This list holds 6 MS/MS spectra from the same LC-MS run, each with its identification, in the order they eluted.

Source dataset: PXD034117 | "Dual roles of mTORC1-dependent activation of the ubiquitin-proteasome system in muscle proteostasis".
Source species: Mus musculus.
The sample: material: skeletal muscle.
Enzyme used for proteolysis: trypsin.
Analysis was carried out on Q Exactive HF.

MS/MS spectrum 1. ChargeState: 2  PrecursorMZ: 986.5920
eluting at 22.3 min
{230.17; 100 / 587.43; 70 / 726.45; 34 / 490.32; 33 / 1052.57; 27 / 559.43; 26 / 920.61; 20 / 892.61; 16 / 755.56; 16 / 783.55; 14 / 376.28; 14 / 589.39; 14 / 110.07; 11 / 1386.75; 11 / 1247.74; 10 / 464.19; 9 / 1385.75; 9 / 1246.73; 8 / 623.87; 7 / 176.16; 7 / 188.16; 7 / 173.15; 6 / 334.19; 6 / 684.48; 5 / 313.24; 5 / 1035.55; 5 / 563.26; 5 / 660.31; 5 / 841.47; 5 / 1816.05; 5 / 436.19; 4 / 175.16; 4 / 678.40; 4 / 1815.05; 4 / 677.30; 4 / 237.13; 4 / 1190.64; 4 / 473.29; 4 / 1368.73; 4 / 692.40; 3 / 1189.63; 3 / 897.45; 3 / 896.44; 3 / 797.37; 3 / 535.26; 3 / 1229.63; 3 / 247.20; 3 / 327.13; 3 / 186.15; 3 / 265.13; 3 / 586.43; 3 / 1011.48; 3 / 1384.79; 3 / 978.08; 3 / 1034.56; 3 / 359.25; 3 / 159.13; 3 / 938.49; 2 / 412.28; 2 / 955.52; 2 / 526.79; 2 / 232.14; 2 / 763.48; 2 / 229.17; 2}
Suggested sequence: (+229.16)-K(+229.16)PVHPNDHVNK(+229.16) (0.99)
Explained intensity: 85%
Bonds covered: 10 of 10
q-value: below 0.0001
Measured neutral mass: 1971.169 Da
Fragment matches:
230.17	intact tag
587.43	b1
726.45	y4
490.32	y2
1052.57	y7
559.43	a1
920.61	b4
892.61	a4
755.56	a3
783.55	b3
376.28	y1
589.39	y3
110.07	immonium H
1386.75	y10 iso1
1247.74	b7 iso1
464.19	int(HPND)
1385.75	y10
1246.73	b7
623.87	b7 2+
334.19	int(PVH)
684.48	b2
1035.55	y7-NH3
563.26	int(PNDHV)
660.31	int(PVHPND)
841.47	y5
677.30	int(PNDHVN)
237.13	int(VH)
1190.64	y8 iso1
473.29	y2-NH3
1368.73	y10-NH3
692.40	b8 2+
1189.63	y8
327.13	int(PND)
978.08	parent-NH3 2+
1034.56	y7-H2O
359.25	y1-NH3
938.49	y6-NH3
955.52	y6
526.79	y7 2+

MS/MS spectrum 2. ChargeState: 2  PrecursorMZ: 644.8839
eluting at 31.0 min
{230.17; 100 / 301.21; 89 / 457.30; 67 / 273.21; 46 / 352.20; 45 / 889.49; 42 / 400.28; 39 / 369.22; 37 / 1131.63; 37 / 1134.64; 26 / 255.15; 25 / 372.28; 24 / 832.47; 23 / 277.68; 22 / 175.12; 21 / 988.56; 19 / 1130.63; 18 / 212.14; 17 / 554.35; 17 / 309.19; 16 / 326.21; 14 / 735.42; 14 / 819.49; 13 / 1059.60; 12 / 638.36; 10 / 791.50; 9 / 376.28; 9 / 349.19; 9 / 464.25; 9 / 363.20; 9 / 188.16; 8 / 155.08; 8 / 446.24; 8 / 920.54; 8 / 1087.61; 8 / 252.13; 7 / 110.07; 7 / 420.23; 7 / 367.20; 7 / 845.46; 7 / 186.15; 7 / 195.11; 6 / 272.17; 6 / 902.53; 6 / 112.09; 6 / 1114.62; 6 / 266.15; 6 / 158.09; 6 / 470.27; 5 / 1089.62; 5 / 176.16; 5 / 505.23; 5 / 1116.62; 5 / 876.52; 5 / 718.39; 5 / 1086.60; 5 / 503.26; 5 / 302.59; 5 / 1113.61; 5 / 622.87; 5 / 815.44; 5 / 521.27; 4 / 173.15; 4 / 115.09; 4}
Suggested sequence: (+229.16)-AVGPPPATPPR (0.99)
Explained intensity: 72%
Bonds covered: 9 of 10
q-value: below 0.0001
Measured neutral mass: 1287.753 Da
Fragment matches:
230.17	intact tag
301.21	b1
457.30	b3
273.21	a1
352.20	y3-NH3
889.49	y9
400.28	b2
369.22	y3
255.15	y2-NH3
372.28	a2
832.47	y8
175.12	y1
988.56	y10
554.35	b4
735.42	y7
819.49	b7
638.36	y6
791.50	a7
349.19	int(GPPP)
464.25	int(PPPAT)
363.20	int(PPPA)
155.08	int(GP)
920.54	b8
252.13	int(GPP)
367.20	int(PPAT)
195.11	int(PP)
272.17	y2
902.53	b8-H2O
112.09	immonium R-NH3
266.15	int(PPA)
158.09	y1-NH3
470.27	y4
718.39	y7-NH3
815.44	y8-NH3

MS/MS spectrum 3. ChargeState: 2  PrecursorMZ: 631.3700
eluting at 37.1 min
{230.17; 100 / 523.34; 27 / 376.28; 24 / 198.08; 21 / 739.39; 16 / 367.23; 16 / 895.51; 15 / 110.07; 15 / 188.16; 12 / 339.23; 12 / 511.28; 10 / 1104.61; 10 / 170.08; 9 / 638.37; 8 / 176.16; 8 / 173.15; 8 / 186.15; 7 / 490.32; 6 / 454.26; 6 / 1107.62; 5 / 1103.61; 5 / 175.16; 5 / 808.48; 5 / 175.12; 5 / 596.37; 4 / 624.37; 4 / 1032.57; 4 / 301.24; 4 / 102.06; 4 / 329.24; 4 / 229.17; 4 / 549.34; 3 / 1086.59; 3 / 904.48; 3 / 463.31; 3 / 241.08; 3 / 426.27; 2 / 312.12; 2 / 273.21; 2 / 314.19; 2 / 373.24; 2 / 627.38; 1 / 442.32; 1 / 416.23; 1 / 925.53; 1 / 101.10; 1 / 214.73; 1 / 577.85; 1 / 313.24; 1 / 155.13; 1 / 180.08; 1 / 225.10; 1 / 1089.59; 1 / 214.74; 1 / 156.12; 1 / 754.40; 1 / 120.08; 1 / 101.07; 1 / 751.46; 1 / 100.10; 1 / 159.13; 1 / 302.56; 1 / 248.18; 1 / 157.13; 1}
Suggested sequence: (+229.16)-HSGIDFK(+229.16) (0.99)
Explained intensity: 62%
Bonds covered: 6 of 6
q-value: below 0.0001
Measured neutral mass: 1260.725 Da
Fragment matches:
230.17	intact tag
523.34	y2
376.28	y1
739.39	b5
367.23	b1
895.51	y6
110.07	immonium H
339.23	a1
511.28	b3
638.37	y3
454.26	b2
808.48	y5
596.37	a4
624.37	b4
426.27	a2
120.08	immonium F
751.46	y4

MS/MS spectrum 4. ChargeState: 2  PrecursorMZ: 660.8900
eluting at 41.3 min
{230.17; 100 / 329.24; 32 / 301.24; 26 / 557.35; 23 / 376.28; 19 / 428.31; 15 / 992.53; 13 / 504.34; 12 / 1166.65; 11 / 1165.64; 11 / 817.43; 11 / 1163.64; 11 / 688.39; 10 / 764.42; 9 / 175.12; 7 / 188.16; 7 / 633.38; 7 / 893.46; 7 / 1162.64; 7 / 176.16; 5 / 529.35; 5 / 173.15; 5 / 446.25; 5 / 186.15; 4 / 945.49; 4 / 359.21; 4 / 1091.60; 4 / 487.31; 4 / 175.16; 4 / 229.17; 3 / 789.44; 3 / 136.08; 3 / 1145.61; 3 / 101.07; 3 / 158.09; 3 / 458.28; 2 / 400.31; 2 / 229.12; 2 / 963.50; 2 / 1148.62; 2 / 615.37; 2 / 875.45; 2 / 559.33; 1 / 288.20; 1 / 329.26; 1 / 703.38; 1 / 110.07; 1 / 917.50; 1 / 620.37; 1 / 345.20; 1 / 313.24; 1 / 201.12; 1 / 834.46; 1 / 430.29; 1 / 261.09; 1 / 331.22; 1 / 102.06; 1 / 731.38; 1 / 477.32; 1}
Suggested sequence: (+229.16)-VVEMEQK(+229.16) (0.90)
Explained intensity: 73%
Bonds covered: 6 of 6
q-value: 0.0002
Measured neutral mass: 1319.765 Da
Fragment matches:
230.17	intact tag
329.24	b1
301.24	a1
557.35	b3
376.28	y1
428.31	b2
992.53	y6
504.34	y2
817.43	b5
688.39	b4
764.42	y4
633.38	y3
893.46	y5
529.35	a3
945.49	b6
487.31	y2-NH3
789.44	a5
101.07	immonium Q
400.31	a2
229.12	int(VE)
615.37	y3-H2O
875.45	y5-H2O
917.50	a6
201.12	int(VE-CO)
261.09	int(EM)
102.06	immonium E

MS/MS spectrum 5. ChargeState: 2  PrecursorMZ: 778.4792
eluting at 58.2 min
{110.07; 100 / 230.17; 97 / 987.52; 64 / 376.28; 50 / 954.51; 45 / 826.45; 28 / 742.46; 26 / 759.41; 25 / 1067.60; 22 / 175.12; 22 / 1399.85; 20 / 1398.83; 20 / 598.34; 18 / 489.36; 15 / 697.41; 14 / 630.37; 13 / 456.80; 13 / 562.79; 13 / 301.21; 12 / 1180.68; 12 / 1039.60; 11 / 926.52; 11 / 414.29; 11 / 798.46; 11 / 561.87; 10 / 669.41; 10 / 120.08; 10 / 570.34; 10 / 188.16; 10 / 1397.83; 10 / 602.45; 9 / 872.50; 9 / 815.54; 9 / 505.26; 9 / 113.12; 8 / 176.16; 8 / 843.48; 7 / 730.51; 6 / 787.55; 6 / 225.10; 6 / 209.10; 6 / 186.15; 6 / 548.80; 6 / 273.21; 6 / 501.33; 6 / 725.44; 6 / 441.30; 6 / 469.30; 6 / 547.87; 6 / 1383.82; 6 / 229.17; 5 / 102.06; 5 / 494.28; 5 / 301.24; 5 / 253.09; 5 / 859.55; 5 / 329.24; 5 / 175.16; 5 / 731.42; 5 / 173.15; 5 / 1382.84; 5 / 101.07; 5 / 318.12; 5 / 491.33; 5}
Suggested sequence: (+229.16)-EPAGLEQILK(+229.16) (0.98)
Explained intensity: 38%
Bonds covered: 5 of 9
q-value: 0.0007
Measured neutral mass: 1554.944 Da
Fragment matches:
230.17	intact tag
376.28	y1
954.51	b7
826.45	b6
1067.60	b8
489.36	y2
697.41	b5
1180.68	b9
1039.60	a8
926.52	a7
798.46	a6
669.41	a5
602.45	y3
730.51	y4
102.06	immonium E
859.55	y5
101.07	immonium Q

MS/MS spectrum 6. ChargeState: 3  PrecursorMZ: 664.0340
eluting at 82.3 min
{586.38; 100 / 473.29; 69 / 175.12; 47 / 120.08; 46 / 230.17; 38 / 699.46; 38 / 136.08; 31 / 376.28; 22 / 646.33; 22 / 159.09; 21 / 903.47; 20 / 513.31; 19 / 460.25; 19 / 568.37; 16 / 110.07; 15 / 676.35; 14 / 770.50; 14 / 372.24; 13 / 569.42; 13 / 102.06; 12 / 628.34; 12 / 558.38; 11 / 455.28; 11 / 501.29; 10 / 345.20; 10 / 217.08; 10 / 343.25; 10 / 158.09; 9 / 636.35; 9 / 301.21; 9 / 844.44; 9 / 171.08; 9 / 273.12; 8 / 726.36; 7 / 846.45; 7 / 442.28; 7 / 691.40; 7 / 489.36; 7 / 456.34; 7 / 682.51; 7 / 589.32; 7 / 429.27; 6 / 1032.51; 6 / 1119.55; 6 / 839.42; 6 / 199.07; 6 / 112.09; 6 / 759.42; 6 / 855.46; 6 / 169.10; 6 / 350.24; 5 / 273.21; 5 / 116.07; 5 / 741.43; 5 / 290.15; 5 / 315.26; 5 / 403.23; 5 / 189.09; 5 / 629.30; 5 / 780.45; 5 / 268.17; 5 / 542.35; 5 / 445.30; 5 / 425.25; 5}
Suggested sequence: (+229.16)-AATIIATSEGSLWGLDR (0.99)
Explained intensity: 63%
Bonds covered: 16 of 16
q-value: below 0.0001
Measured neutral mass: 1989.080 Da
Fragment matches:
586.38	b4
473.29	b3
175.12	y1
230.17	intact tag
699.46	b5
646.33	y5
159.09	immonium W
903.47	y8
460.25	y4
568.37	b4-H2O
770.50	b6
372.24	b2
102.06	immonium E
558.38	a4
455.28	b3-H2O
217.08	int(SE)
158.09	y1-NH3
301.21	b1
171.08	int(TS-H2O)
273.12	y2-NH3
846.45	y7
1032.51	y9
1119.55	y10
199.07	int(SE-H2O)
112.09	immonium R-NH3
759.42	y6
273.21	a1
290.15	y2
403.23	y3
189.09	int(TS)
629.30	y5-NH3
445.30	a3